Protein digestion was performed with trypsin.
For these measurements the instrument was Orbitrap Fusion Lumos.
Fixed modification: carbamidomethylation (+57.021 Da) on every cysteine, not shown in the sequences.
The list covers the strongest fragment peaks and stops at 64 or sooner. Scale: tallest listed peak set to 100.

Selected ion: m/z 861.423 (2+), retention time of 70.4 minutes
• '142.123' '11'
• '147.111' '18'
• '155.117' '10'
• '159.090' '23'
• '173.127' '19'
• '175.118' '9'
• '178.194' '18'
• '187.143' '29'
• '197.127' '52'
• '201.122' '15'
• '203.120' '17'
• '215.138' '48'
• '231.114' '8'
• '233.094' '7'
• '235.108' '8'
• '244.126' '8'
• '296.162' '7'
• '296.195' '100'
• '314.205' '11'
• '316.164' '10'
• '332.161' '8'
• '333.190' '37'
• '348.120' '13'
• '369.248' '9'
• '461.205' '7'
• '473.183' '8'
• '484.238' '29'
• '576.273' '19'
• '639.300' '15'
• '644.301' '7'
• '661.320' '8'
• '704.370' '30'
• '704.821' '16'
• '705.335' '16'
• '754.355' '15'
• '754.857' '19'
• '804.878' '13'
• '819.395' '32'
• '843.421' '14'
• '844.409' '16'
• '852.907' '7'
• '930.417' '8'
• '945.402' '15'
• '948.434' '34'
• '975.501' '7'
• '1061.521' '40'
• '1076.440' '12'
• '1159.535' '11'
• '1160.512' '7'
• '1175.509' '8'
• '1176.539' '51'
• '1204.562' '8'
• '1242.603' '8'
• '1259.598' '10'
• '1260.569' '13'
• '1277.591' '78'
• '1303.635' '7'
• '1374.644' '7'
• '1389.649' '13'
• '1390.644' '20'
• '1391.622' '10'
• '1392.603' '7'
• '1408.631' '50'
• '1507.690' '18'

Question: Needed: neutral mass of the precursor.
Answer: It is 1720.831 Da, since (m/z − 1.00728) × 2 gives that value.

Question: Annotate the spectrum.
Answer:
147.11 y1
333.19 y2
576.27 y4
704.37 y5
819.40 y6
948.43 y7
1061.52 y8
1176.54 y9
1277.59 y10
639.30 y10^2
1408.63 y11
704.82 y11^2
1507.69 y12
754.36 y12^2
804.88 y13^2
215.14 b2
314.21 b3
661.32 b6
1389.65 b12
316.16 y2-NH3
930.42 y7-H2O
1260.57 y10-NH3
197.13 b2-H2O
296.20 b3-H2O
1242.60 b11-H2O
187.14 a2
852.91 p-NH3^2
173.13 TV-CO internal
201.12 TV internal
203.12 VM-CO internal
231.11 VM internal
233.09 MT internal
244.13 DK internal
332.16 TVM internal
348.12 MTD internal
461.21 MTDL internal
473.18 DLED internal
159.09 imm W
754.86 y12^2 iso1
1390.64 b12 iso1

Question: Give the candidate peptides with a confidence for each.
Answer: LTVMTDLEDKNEWK
ID confidence: very strong
Close rivals: none

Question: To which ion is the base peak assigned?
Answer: At m/z 296.195 the ion is b3-H2O, which denotes the first 3 residues (LTV), charge 1+ after loss of water.

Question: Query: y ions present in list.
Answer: y1, y2, y4, y5, y6, y7, y8, y9, y10, y11, y12 and y13.